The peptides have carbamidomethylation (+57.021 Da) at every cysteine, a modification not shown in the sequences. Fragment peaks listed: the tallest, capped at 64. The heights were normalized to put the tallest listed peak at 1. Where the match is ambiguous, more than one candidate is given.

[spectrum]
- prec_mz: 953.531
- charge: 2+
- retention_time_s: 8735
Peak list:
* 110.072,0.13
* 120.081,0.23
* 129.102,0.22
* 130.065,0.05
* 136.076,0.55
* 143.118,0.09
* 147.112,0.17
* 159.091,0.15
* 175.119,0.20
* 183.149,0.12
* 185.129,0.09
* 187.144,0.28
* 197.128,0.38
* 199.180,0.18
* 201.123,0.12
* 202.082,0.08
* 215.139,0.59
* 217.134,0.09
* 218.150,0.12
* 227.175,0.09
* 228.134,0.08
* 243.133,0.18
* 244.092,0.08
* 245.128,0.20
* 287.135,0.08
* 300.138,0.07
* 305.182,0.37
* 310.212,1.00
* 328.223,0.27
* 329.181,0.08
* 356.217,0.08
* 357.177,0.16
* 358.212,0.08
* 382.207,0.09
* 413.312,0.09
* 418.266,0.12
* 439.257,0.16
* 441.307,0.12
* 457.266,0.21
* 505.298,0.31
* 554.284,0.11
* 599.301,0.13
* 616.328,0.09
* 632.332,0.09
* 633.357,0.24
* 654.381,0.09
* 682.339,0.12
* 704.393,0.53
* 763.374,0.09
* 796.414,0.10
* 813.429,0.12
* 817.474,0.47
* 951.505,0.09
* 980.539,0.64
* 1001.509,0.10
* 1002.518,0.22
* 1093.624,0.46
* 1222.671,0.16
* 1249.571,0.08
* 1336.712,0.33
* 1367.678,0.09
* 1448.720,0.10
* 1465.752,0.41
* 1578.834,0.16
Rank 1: ITIIENELYLAQSISAK [80%]; else ITIIENELYLAQSIASK [20%]
Precursor neutral mass: 1905.047 Da
Fragment matches (top candidate): 129.102 = y1-H2O; 136.076 = imm Y; 147.112 = y1; 185.129 = internal-LA; 187.144 = a2; 197.128 = b2-H2O; 199.180 = internal-II-CO; 201.123 = y2-NH3; 215.139 = b2; 218.150 = y2; 227.175 = internal-II; 243.133 = internal-IE; 244.092 = internal-EN; 287.135 = internal-AQS; 305.182 = y3; 310.212 = b3-H2O; 328.223 = b3; 329.181 = internal-QSI; 356.217 = internal-IIE; 357.177 = internal-IEN; 413.312 = a4; 418.266 = y4; 441.307 = b4; 457.266 = internal-TIIE; 505.298 = y5; 616.328 = y6-NH3; 633.357 = y6; 704.393 = y7; 796.414 = b7-NH3; 813.429 = b7; 817.474 = y8; 980.539 = y9; 1093.624 = y10; 1222.671 = y11; 1336.712 = y12; 1448.720 = y13-NH3; 1465.752 = y13; 1578.834 = y14

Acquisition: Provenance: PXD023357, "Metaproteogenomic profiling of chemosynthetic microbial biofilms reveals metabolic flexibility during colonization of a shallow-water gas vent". Sample conditions: organism: microbial mat metagenome (Epsilon- and Gammaproteobacteria); material: filamentous microbial biofilm; setting: shallow-water marine gas vent, about 3 m depth; extract: total protein, Laemmli buffer and urea, in-gel trypsin digest; method: label-free nanoLC-MS/MS, C18, Q Exactive HF, data-dependent acquisition. Protease used: trypsin.